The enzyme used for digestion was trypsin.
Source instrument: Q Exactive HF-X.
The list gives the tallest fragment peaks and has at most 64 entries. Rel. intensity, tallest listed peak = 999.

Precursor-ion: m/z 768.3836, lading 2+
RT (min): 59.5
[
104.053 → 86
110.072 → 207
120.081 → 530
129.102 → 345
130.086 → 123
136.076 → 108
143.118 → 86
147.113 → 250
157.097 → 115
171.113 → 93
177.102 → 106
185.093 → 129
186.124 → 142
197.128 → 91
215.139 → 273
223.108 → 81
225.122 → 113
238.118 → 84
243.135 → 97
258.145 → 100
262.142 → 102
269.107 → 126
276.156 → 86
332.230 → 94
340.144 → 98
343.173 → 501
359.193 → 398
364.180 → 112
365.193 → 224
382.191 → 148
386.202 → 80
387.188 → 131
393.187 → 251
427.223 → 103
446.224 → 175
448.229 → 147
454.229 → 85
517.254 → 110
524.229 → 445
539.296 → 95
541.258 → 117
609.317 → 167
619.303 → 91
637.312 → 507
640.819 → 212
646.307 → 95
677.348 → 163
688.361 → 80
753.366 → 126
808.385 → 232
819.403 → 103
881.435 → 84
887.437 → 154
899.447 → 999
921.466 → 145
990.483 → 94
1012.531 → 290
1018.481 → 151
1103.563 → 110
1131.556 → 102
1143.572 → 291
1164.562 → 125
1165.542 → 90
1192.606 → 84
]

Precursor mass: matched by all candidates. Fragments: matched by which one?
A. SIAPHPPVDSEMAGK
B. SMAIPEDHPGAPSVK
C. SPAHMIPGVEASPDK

Answer: C
For the b and y ions, the match counts are 1 for A, 2 for B and 13 for C.

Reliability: high
Explained peaks: [(147.113, "y1"), (262.142, "y2"), (359.193, "y3"), (446.224, "y4"), (646.307, "y6"), (899.447, "y9"), (1012.531, "y10"), (1143.572, "y11"), (640.819, "y12(2+)"), (185.093, "b2"), (393.187, "b4"), (524.229, "b5"), (637.312, "b6"), (129.102, "y1-H2O"), (130.086, "y1-NH3"), (881.435, "y9-H2O"), (238.118, "b3-H2O"), (619.303, "b6-H2O"), (387.188, "b8-H2O(2+)"), (157.097, "a2"), (365.193, "a4"), (609.317, "a6"), (269.107, "int. HM"), (340.144, "int. AHM"), (382.191, "int. HMI"), (454.229, "int. PGVEA"), (541.258, "int. PGVEAS"), (104.053, "imm(M)"), (110.072, "imm(H)")]